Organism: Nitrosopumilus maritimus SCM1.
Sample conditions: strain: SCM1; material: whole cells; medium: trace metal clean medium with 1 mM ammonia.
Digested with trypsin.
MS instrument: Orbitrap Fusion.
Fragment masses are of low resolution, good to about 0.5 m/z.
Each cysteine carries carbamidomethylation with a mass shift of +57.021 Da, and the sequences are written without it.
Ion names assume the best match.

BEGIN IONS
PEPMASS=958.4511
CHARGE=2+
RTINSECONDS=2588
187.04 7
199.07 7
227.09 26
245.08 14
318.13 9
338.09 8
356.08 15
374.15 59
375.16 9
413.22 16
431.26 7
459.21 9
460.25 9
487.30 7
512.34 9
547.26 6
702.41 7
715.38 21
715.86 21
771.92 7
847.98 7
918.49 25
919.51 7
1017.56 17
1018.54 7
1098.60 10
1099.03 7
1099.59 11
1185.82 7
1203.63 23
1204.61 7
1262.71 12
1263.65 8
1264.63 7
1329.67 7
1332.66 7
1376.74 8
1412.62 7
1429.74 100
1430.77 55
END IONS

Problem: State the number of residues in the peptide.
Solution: Residues: 16.

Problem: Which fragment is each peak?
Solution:
m/z 1429.74: y12
m/z 374.15: b3
m/z 1430.77: y12 M+1
m/z 227.09: b2-H2O
m/z 918.49: y8
m/z 1203.63: y10
m/z 715.38: y12 2+
m/z 1017.56: y9
m/z 356.08: b3-H2O
m/z 245.08: b2
m/z 1099.59: b9
m/z 460.25: y4
m/z 459.21: a4
m/z 375.16: b3 M+1
m/z 771.92: y13 2+
m/z 702.41: y6
m/z 919.51: y8 M+1
m/z 487.30: b4
m/z 1332.66: y11
m/z 1412.62: y12-NH3
m/z 1204.61: y10 M+1
m/z 1018.54: y9 M+1

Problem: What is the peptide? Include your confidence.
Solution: EDEIPEWVTDEIQNAK
ID confidence: 99%
Could also be: n/a